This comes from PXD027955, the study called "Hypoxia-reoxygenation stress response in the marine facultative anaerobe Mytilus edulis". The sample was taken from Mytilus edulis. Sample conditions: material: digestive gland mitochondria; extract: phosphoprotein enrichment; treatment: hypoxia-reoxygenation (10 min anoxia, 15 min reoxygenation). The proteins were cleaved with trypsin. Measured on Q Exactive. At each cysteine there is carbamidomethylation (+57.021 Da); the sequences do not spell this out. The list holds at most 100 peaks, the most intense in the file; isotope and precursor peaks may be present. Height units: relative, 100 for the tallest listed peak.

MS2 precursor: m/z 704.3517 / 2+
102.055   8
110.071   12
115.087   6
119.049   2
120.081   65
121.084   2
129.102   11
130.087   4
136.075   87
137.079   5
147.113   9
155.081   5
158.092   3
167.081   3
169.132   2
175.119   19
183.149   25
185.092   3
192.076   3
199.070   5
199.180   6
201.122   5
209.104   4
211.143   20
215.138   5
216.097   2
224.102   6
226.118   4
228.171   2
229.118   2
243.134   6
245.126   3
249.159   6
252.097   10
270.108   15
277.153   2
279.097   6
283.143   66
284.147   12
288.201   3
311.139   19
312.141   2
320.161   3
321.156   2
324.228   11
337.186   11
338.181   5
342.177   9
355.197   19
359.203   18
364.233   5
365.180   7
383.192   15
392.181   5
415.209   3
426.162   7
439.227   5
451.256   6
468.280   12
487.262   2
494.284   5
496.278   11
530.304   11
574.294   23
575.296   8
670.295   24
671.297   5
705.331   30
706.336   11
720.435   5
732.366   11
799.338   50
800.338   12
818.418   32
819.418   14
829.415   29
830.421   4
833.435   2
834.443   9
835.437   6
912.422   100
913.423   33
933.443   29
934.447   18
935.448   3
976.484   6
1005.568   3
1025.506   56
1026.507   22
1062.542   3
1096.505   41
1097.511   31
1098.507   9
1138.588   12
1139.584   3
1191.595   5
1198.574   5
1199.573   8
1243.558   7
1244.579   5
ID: N[Deamidated]GPLLIECATYR (98%)
Molecular formula: C61H98N16O20S | Precursor error: +1.7 ppm | Matched intensity: 41% | Bonds covered: 8 of 11 | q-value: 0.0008 | Protein's organism: Mytilus edulis | Precursor neutral mass: 1406.689 Da | Stretches of unproven order: N1-P3, C8-A9
Ion assignments: y7 at 912.422, Y immonium at 136.075, y8 at 1025.506, y6 at 799.338, y7 iso1 at 913.423, y5 at 670.295, y8 iso1 at 1026.507, y1 at 175.119, a4 at 355.197, b3 at 270.108, b4 at 383.192, a5 at 468.280, y9 at 1138.588, y6 iso1 at 800.338, internal-PLL at 324.228, b5 at 496.278, b3-H2O at 252.097, E immonium at 102.055, b4-H2O at 365.180, y5 iso1 at 671.297, y2 at 338.181, y3 at 439.227, Y immonium iso1 at 137.079, y1-NH3 at 158.092, y9 iso1 at 1139.584, y2-NH3 at 321.156